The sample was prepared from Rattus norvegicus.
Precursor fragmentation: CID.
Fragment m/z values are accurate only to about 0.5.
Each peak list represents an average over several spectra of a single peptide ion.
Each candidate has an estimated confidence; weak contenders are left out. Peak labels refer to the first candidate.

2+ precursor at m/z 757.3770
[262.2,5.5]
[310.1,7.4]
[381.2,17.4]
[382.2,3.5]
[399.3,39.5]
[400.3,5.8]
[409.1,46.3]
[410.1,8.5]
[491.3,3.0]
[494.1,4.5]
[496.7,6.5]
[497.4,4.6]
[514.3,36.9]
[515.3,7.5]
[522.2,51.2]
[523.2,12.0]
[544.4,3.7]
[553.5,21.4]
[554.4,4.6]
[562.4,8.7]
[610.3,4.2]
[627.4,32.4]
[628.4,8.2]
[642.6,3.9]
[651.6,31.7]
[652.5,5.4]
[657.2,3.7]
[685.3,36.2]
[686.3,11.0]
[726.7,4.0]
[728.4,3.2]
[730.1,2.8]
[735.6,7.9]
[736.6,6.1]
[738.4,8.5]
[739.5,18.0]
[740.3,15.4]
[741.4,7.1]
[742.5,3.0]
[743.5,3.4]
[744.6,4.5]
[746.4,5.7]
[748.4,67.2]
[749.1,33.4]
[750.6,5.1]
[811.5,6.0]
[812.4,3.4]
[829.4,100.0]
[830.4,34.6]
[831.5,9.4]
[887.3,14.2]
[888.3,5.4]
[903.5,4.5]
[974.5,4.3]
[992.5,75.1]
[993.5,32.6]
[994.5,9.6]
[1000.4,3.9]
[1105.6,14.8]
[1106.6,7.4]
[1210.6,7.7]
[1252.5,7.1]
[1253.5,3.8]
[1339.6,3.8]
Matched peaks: 262.2 = y2; 399.3 = y3; 514.3 = y4; 627.4 = y5; 829.4 = y7; 992.5 = y8; 1105.6 = y9; 553.5 = y9(2+); 651.6 = y11(2+); 310.1 = b3; 409.1 = b4; 522.2 = b5; 685.3 = b6; 887.3 = b8; 1000.4 = b9; 1252.5 = b11; 1339.6 = b12; 610.3 = y5-17; 811.5 = y7-18; 974.5 = y8-18; 738.4 = b7-18; 739.5 = b7-17; 728.4 = a7; 381.2 = a4 or y3-18; 748.4 = precursor-18(2+); 400.3 = y3+i; 410.1 = b4+i; 515.3 = y4+i; 523.2 = b5+i; 628.4 = y5+i; 686.3 = b6+i; 830.4 = y7+i; 888.3 = b8+i; 993.5 = y8+i; 1106.6 = y9+i; 1253.5 = b11+i
Putative IDs:
#1 Q(pyro)TPVLYAMLDHSR (0.99)
Mods: cyclisation to pyroglutamate on Q1
Chemical formula: C67H104N18O20S
Matched intensity: 81%
Bond coverage: 10 of 12
Protein's organism: Rattus norvegicus
Order not fixed by the main ion series: Q1-T2, A7-M8